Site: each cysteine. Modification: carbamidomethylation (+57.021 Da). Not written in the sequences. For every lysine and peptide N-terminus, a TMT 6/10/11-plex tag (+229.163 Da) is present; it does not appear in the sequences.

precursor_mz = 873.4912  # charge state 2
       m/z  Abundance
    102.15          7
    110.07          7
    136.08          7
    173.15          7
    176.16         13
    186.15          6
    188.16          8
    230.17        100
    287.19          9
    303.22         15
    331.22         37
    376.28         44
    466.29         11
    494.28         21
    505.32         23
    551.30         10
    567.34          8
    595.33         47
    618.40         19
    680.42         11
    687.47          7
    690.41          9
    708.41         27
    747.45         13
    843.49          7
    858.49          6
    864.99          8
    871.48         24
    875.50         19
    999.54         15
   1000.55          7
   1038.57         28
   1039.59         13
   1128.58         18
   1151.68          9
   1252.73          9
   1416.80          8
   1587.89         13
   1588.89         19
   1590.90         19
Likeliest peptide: TYTIYQELEK
Posterior probability: 0.99
Modified residues: only the fixed ones
Chemical formula: C75[13C]8H130N14[15N]2O24
Theoretical neutral mass: 1744.9653 Da
Share of listed intensity explained: 72%
From protein: Tyrosine--tRNA ligase, cytoplasmic (Yars1, Q4KM49)
Location: 288-297
Taxon: Rattus norvegicus
Order not shown by the fragments: none
Labelled peaks: 136.08 = Imm-Y, 230.17 = tag ion, 303.22 = a1, 331.22 = b1, 376.28 = y1, 466.29 = a2, 494.28 = b2, 505.32 = y2, 567.34 = a3, 595.33 = b3, 618.40 = y3, 680.42 = a4, 690.41 = b4-H2O, 708.41 = b4, 747.45 = y4, 871.48 = b5, 875.50 = y5, 999.54 = b6, 1038.57 = y6, 1128.58 = b7

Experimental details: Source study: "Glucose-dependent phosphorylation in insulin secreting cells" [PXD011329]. The material is from Rattus norvegicus. Sample details: strain: INS-1E; material: cell lysate; medium: Krebs-Ringer bicarbonate HEPES buffer; multiplexed conditions: high glucose 16.7 mM and low glucose 2.5 mM at 5, 30 and 60 min. Proteins were cut into peptides with trypsin. MS used: LTQ Orbitrap Elite.